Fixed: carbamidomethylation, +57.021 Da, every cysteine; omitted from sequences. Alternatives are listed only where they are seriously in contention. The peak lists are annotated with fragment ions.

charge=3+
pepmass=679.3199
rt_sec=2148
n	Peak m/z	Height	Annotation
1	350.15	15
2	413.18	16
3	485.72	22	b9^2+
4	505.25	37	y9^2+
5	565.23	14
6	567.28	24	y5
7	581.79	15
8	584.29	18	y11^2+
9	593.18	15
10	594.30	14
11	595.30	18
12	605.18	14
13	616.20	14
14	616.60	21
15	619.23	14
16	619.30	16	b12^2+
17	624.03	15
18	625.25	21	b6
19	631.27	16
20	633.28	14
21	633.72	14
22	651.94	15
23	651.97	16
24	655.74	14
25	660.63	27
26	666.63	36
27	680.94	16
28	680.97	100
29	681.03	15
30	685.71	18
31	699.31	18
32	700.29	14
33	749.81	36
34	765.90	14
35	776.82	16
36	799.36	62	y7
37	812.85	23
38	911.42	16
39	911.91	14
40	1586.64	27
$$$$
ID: ESDGHVIMTGPITMEYAGK
Probability correct: 90%
Could also be: none in contention
Elemental formula: C87H138N22O30S2; Calculated mass: 2034.9391 Da; Backbone bonds with an ion: 6 of 18; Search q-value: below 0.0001; Species: Caulobacter vibrioides; Observed mass: 2034.938 Da

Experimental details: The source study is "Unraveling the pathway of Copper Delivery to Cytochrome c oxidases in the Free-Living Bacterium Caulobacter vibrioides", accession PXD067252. The material is from Caulobacter vibrioides NA1000. The sample: strain: NA1000; material: whole cells. The digestion used trypsin. Instrument for these spectra: timsTOF Pro.